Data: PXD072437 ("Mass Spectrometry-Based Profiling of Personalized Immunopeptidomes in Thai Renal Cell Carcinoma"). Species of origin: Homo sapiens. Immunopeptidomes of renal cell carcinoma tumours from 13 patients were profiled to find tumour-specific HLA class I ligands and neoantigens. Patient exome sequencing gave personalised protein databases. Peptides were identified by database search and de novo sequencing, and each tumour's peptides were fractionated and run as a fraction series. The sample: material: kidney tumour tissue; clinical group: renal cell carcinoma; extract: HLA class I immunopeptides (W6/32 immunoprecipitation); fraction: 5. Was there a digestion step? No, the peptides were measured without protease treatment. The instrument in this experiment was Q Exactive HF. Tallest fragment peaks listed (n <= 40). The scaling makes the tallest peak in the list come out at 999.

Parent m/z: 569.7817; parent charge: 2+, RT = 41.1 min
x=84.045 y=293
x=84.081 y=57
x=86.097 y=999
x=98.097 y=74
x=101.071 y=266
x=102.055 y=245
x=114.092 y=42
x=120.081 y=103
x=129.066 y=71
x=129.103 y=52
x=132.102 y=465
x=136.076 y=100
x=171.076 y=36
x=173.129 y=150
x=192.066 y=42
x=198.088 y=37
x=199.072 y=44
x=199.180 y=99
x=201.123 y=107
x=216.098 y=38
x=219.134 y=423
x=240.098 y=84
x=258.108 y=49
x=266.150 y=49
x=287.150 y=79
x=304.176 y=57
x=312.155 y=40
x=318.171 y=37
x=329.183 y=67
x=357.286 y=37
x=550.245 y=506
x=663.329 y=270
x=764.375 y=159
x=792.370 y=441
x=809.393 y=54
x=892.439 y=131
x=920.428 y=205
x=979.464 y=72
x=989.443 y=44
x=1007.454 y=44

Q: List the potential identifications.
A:
1) FRMDIEQSL | 99%

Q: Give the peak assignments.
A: Imm-E-H2O at 84.045 | Imm-L/I at 86.097 | Imm-Q at 101.071 | Imm-E at 102.055 | y1-H2O at 114.092 | Imm-F at 120.081 | y1 at 132.102 | internal-QS-H2O at 198.088 | y2-H2O at 201.123 | internal-QS at 216.098 | y2 at 219.134 | internal-EQ-H2O at 240.098 | internal-EQ at 258.108 | b2-NH3 at 287.150 | b2 at 304.176 | y3-H2O at 329.183 | b4 at 550.245 | b5 at 663.329 | a6 at 764.375 | b6 at 792.370 | a7 at 892.439 | b7 at 920.428 | a8 at 979.464 | b8-H2O at 989.443 | b8 at 1007.454

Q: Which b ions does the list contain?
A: b2, b4, b5, b6, b7 and b8.

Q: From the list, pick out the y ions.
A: y1 and y2.

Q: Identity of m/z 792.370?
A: The signal at m/z 792.370 corresponds to b6, namely the first 6 residues (FRMDIE), charge 1+.

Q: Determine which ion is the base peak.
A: That peak, m/z 86.097, is Imm-L/I: the immonium ion of leucine or isoleucine.